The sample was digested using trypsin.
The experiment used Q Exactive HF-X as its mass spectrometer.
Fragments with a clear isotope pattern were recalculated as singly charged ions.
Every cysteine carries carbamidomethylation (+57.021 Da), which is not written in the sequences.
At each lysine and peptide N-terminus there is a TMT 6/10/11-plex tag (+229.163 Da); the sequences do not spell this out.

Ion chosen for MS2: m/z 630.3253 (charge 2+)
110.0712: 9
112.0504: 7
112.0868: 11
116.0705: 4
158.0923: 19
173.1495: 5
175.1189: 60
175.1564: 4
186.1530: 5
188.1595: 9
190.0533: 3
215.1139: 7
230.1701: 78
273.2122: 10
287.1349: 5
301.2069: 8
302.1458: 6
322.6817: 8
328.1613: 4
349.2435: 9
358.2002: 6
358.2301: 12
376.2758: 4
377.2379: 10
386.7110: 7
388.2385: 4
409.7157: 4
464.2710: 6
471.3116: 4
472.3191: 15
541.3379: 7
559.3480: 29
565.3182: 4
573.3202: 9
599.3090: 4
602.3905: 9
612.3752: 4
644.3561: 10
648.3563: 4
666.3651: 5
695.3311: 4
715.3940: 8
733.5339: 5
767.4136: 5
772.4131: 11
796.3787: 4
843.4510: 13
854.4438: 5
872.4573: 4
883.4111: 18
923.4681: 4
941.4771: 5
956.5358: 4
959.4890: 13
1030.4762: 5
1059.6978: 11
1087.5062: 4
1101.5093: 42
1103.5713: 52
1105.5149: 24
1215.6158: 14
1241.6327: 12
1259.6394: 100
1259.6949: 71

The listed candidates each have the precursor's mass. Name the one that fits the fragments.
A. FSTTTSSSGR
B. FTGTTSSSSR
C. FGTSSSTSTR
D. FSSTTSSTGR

A.

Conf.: near certain, 99%
Interpreted peaks:
1259.6394,p
230.1701,intact tag
175.1189,y1
158.0923,y1-NH3
883.4111,y9
112.0868,R-NH3 immonium
377.2379,b1
349.2435,a1
215.1139,y2-NH3
464.2710,b2
302.1458,y3-NH3
854.4438,b6
941.4771,b7
767.4136,b5
666.3651,b4
695.3311,y7
565.3182,b3
796.3787,y8
648.3563,b4-H2O
923.4681,b7-H2O